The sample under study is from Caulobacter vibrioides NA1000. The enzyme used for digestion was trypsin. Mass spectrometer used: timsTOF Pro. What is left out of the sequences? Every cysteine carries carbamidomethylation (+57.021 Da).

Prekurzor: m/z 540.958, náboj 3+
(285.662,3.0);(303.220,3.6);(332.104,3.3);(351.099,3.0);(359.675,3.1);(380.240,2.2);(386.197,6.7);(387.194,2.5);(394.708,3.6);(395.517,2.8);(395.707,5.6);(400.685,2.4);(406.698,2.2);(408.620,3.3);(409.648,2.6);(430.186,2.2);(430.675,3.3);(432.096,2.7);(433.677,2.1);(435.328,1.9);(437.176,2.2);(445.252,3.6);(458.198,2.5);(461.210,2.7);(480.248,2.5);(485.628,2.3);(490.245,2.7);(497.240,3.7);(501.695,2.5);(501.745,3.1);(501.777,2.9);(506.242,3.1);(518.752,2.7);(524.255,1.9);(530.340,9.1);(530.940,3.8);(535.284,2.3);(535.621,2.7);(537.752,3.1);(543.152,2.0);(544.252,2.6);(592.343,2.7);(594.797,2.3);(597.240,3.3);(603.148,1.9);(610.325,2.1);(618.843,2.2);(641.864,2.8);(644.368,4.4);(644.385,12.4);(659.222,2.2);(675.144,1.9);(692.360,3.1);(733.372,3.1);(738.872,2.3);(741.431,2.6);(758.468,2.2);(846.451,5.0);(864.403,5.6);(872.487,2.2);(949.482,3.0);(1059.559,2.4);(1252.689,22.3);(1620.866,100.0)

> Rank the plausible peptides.
(-17.03)-QKEHLNMLNNLKR
Confidence: 99%

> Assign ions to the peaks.
precursor+ 1620.866; y10+ 1252.689; y5+ 644.385; y4+ 530.340; b7+ 864.403; y2+ 303.220; b4+ 506.242; b9-NH3++ 537.752; b6+ 733.372; y8++ 501.777; precursor-NH3+++ M+1 535.621; b8-H2O++ 480.248; precursor-NH3+++ 535.284

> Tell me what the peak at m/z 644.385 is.
m/z 644.385 corresponds to y5+, i.e. the last 5 residues (NNLKR), charge 1+.

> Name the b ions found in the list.
b4, b6 and b7.

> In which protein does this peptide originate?
Sec translocon accessory complex subunit YajC (CCNA_02071, A0A0H3CB17), residues 35 to 47.

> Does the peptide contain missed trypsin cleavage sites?
Total missed: 2 (after K2 and K12).